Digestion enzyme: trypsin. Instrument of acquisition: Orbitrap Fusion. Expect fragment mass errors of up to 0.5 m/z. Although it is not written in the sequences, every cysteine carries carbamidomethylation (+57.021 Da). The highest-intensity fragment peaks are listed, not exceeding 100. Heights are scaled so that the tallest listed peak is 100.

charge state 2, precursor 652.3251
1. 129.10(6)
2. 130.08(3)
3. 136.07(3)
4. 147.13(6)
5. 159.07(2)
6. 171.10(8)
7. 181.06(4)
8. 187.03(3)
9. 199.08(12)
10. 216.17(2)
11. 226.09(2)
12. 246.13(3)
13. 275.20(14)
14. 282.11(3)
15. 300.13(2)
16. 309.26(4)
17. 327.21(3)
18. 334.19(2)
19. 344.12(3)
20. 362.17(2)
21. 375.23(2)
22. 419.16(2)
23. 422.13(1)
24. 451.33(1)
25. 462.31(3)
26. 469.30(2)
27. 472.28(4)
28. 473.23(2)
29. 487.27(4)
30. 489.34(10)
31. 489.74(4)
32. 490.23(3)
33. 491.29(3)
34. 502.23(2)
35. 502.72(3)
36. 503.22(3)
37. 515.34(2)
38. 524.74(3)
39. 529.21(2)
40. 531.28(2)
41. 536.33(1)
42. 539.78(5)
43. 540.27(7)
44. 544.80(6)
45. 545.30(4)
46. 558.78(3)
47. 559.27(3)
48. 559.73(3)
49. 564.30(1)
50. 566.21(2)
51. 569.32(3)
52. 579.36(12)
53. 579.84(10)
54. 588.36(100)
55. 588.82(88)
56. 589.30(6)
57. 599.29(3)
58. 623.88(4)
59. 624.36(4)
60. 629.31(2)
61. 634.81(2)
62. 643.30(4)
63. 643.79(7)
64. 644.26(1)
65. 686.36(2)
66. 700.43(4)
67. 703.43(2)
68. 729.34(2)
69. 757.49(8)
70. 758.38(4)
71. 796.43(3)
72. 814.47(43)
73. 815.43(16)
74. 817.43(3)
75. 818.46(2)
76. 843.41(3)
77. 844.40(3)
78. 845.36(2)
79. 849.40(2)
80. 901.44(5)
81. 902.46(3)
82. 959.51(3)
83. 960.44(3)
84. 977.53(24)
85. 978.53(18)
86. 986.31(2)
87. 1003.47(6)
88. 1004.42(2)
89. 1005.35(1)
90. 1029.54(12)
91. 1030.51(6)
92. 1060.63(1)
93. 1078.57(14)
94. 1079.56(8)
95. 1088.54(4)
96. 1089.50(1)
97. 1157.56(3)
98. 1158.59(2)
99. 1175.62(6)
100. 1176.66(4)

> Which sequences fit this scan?
  GAPTYGGGRPDGAK: secure

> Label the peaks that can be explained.
147.13  y1
275.20  y3
487.27  y5
700.43  y7
757.49  y8
814.47  y9
977.53  y10
489.34  y10++
1078.57  y11
539.78  y11++
1175.62  y12
588.36  y12++
623.88  y13++
327.21  b4
817.43  b9
1029.54  b11
1157.56  b13
796.43  y9-H2O
959.51  y10-H2O
309.26  b4-H2O
472.28  b5-H2O
462.31  a5
579.36  b13++ or y12-H2O++
136.07  imm(Y)
758.38  y8 iso1
815.43  y9 iso1
818.46  b9 iso1
978.53  y10 iso1
1030.51  b11 iso1
1079.56  y11 iso1
1176.66  y12 iso1

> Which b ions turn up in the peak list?
b4, b9, b11 and b13.

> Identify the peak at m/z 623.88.
That's y13++ at m/z 623.88, in other words the last 13 residues (APTYGGGRPDGAK), charge 2+.